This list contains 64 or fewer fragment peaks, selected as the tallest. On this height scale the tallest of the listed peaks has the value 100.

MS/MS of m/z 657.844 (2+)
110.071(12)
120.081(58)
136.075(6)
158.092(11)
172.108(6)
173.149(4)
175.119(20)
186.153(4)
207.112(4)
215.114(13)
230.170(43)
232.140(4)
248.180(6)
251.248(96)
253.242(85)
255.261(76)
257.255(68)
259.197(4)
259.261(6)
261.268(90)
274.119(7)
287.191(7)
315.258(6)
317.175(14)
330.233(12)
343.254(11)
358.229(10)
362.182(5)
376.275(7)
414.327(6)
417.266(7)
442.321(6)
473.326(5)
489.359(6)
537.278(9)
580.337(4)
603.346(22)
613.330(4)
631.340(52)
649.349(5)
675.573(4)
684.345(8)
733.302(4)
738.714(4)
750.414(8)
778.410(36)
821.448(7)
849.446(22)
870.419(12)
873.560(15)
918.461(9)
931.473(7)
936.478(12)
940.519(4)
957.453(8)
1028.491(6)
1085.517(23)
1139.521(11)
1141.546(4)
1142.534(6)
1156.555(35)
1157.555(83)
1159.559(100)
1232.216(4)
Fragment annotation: 175.119: y1 +R | 232.140: y2 +G | 537.278: y5 +ASF | 684.345: y6 +F | 870.419: y7 +W | 957.453: y8 +S | 1028.491: y9 +A | 287.191: b1 +(tmt)-G | 358.229: b2 +A | 631.340: b4 +SW | 778.410: b5 +F | 849.446: b6 +A | 936.478: b7 +S | 158.092: y1-NH3 | 215.114: y2-NH3 | 362.182: y3-NH3 | 613.330: b4-H2O | 918.461: b7-H2O | 259.197: a1 | 330.233: a2 | 417.266: a3 | 603.346: a4 | 750.414: a5 | 821.448: a6 | 120.081: imm F | 230.170: tag ion
Best hit: (tmt)-GASWFASFGR (99%)
Bonds covered: 9 of 9 | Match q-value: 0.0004 | Source protein: NADH dehydrogenase [ubiquinone] flavoprotein 1, mitochondrial (MGAL_10B050832, A0A8B6BFI3) | Species: Mytilus galloprovincialis | Observed mass: 1313.673 Da | Order not shown by the fragments: none

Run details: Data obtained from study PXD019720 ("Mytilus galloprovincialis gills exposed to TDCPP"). The biological source of the sample is Mytilus galloprovincialis. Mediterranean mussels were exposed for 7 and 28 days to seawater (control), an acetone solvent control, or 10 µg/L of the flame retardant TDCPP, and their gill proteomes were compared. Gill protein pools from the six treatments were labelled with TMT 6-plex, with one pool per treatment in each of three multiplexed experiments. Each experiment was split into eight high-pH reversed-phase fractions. Digestion of the proteins employed trypsin. Acquisition was done on LTQ Orbitrap Elite.